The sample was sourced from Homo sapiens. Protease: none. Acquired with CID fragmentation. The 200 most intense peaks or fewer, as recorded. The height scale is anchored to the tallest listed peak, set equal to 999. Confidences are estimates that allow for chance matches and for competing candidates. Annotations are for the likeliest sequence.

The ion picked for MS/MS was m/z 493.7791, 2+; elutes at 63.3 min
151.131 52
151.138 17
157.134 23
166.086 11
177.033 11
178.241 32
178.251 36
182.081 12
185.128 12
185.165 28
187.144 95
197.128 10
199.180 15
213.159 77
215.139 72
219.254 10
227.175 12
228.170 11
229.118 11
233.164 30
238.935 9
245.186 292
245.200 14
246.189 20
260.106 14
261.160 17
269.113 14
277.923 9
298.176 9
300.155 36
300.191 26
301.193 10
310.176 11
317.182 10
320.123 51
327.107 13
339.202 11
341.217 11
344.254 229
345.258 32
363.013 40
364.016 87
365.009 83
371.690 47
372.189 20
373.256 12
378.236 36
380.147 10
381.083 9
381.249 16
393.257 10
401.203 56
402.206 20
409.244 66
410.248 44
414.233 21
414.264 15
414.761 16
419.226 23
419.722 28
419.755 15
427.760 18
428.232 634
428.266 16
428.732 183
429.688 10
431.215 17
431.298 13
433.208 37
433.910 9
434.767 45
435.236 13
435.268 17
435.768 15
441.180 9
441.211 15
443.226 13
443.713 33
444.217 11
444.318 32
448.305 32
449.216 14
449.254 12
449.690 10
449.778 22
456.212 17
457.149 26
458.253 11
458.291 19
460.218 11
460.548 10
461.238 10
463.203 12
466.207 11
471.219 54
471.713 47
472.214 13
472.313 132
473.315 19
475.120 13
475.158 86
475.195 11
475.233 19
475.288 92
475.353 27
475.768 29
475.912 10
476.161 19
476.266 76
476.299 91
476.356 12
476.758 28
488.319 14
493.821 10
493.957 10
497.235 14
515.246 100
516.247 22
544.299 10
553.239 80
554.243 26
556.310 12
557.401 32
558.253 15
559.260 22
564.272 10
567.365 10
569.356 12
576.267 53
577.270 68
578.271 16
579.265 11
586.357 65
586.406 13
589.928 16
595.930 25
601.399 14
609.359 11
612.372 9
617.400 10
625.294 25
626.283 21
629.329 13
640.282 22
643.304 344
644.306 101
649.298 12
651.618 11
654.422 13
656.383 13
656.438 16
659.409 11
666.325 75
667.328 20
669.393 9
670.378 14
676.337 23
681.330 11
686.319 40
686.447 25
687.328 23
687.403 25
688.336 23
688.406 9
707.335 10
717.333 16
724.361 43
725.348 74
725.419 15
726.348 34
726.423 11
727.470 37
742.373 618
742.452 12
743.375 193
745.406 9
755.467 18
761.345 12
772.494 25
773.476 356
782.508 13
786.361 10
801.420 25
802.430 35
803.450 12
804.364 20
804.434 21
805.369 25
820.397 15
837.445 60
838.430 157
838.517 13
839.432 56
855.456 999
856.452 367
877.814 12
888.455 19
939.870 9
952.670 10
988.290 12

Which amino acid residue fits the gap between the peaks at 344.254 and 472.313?
The gap comes to 128.059. The residue that fits is glutamine (Q), residue mass 128.059.

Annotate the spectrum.
y2 +LL at 245.19, y3 +V at 344.25, y4 +Q at 472.31, y5 +N at 586.36, y6 +T at 687.40, y7 +D at 802.43, b2 +AL at 185.13, b3 +D at 300.16, b4 +T at 401.20, b5 +N at 515.25, b6 +Q at 643.30, b7 +V at 742.37, b8 +L at 855.46, y2-H2O at 227.18, y6-H2O at 669.39, y6-NH3 at 670.38, b5-H2O at 497.24, b6-H2O at 625.29, b6-NH3 at 626.28, b7-H2O at 724.36, b7-NH3 at 725.35, b8-H2O at 837.45, b8-NH3 at 838.43, a2 at 157.13, int. VL-CO at 185.17, int. VL at 213.16, int. LD at 229.12, int. QVL at 341.22, int. TNQV at 443.23, y2 iso1 at 246.19, y3 iso1 at 345.26, b4 iso1 at 402.21, y4 iso1 at 473.32, b5 iso1 at 516.25, b6 iso1 at 644.31, y6 iso1 at 688.41, b7-NH3 iso1 at 726.35, b7 iso1 at 743.38, b8-NH3 iso1 at 839.43

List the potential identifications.
#1 ALDTNQVLL, probability 99%
Probably co-isolated: TLSEIKALL/2 at m/z 494.31, with b2 at 215.14, b4 at 431.22, y4 at 444.32, b5 at 544.30, y5 at 557.40, y6 at 686.45, y7 at 773.48